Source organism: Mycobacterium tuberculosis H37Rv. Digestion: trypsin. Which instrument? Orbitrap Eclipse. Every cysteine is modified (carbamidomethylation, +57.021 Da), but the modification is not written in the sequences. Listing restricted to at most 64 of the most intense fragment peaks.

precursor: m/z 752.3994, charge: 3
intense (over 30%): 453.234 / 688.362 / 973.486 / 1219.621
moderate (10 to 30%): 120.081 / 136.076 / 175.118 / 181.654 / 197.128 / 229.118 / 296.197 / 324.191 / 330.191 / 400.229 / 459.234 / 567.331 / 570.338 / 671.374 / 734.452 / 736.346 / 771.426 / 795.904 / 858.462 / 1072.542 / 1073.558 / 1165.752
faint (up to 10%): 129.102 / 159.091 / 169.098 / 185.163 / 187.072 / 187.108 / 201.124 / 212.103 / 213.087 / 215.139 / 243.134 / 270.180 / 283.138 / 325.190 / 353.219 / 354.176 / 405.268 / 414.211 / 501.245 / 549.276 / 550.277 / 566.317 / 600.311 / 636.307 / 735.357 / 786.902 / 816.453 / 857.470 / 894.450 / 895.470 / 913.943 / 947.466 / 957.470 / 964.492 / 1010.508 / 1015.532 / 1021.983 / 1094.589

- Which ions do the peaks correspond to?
  * 175.118 = y1
* 567.331 = y5
* 771.426 = y7
* 973.486 = y9
* 1219.621 = y11
* 688.362 = y13^2+
* 795.904 = y16^2+
* 324.191 = b3
* 453.234 = b4
* 566.317 = b5
* 786.902 = y16-18^2+
* 197.128 = a2
* 296.197 = a3
* 169.098 = int VS-18
* 187.108 = int VS
* 201.124 = int VE-28
* 215.139 = int EL-28
* 229.118 = int VE
* 243.134 = int EL
* 270.180 = int LVG
* 120.081 = imm(F)

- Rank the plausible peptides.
  (-17.03)-QLVELVGTGGVFVSDGFGVVHR
Probability correct: 98%